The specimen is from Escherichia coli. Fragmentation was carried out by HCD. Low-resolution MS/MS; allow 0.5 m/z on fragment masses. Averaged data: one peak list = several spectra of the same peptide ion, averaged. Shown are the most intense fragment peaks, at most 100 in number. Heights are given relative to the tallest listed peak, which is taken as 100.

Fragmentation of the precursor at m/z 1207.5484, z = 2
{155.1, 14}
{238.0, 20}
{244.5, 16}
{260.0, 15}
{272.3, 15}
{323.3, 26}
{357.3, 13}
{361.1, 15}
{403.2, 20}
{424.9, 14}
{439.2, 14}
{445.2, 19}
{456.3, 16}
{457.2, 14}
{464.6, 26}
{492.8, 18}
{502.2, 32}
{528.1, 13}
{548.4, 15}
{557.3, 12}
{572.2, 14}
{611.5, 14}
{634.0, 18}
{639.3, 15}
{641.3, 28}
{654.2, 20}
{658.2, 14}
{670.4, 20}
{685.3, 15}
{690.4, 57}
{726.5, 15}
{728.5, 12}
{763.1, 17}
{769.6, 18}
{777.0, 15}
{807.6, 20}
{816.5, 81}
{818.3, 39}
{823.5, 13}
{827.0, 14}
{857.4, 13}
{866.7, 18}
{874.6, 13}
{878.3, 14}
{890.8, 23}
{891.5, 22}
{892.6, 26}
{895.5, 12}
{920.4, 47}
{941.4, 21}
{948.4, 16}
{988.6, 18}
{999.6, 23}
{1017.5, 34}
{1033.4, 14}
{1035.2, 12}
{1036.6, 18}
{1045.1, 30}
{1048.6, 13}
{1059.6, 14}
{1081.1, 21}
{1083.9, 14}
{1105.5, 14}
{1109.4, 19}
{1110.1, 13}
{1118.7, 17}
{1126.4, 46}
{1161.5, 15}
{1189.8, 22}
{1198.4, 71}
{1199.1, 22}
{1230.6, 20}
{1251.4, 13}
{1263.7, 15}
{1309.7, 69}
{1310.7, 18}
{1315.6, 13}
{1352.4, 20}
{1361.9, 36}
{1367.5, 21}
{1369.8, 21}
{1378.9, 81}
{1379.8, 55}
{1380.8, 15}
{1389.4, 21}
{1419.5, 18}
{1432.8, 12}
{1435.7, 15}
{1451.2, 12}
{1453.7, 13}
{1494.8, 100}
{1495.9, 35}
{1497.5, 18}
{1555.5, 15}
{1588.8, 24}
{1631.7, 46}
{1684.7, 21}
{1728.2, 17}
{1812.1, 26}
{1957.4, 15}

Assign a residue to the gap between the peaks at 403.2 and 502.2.
Delta = 99.0; match: valine (V) (residue mass 99.1).

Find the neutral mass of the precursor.
2413.082 Da, from (m/z − 1.00728) × 2.

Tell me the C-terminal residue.
Arginine, R.

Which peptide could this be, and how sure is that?
YYEDVLHGQTGYEEVEVNNR
Match confidence: 99%

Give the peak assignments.
ion	m/z
y3	403.2
b3	456.3
y4	502.2
b5	670.4
y14^2	816.5
a7 or b15^2	892.6
b7	920.4
y8	988.6
b9	1105.5
y19^2	1126.4
p-H2O^2	1198.4
b11	1263.7
y11	1309.7
y11 13C	1310.7
y13	1494.8
y13 13C	1495.9
y14	1631.7
b14	1684.7

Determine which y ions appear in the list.
y3, y4, y8, y11, y13, y14 and y19.